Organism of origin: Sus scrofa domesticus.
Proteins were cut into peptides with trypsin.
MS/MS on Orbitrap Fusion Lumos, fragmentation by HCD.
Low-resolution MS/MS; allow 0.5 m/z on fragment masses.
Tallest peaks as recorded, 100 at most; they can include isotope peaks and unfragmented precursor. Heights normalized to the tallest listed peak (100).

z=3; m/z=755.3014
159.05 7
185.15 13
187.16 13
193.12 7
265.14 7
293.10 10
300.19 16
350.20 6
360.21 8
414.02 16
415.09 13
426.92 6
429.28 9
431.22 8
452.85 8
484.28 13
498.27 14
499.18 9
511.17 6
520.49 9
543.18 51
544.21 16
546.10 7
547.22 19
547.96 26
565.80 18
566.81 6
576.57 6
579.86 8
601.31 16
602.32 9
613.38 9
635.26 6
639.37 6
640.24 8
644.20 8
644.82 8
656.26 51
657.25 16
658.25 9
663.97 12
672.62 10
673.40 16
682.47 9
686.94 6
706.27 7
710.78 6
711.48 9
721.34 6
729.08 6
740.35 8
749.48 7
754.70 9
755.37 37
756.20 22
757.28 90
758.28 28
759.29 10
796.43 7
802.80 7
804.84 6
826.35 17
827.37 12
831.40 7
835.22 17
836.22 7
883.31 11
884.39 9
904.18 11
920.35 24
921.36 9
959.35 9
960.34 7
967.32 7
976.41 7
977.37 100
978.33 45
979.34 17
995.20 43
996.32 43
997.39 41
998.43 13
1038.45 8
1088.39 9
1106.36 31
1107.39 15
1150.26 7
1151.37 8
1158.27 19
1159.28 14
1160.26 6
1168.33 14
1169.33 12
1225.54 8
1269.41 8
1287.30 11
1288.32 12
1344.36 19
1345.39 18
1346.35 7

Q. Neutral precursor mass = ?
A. (m/z − 1.00728) × 3 = 2262.882 Da.

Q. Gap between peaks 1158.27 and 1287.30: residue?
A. The spacing comes out at 129.03. That corresponds to glutamate (E), residue mass 129.04.

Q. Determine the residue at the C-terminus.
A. The residue is arginine (R).

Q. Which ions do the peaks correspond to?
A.
- y8, 977.37
- y5, 656.26
- y4, 543.18
- y8 isotope, 978.33
- b8, 995.20
- y9, 1106.36
- y7, 920.35
- b9, 1158.27
- b11, 1344.36
- b11 isotope, 1345.39
- b7, 835.22
- y5 isotope, 657.25
- y2, 300.19
- y4 isotope, 544.21
- y9 isotope, 1107.39
- b9 isotope, 1159.28
- b8 2+, 498.27
- y1, 185.15
- b10, 1287.30
- b11 2+, 672.62
- y7 isotope, 921.36
- y8-H2O, 959.35
- y9-H2O, 1088.39
- b10 2+, 644.20
- b9 2+, 579.86
- b7 isotope, 836.22
- b5, 546.10
- b2, 159.05
- b13 2+, 804.84

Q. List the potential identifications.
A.
#1 TGSYHC(cam)EC(cam)YEGYTLNEDR(+10) (high, 99%)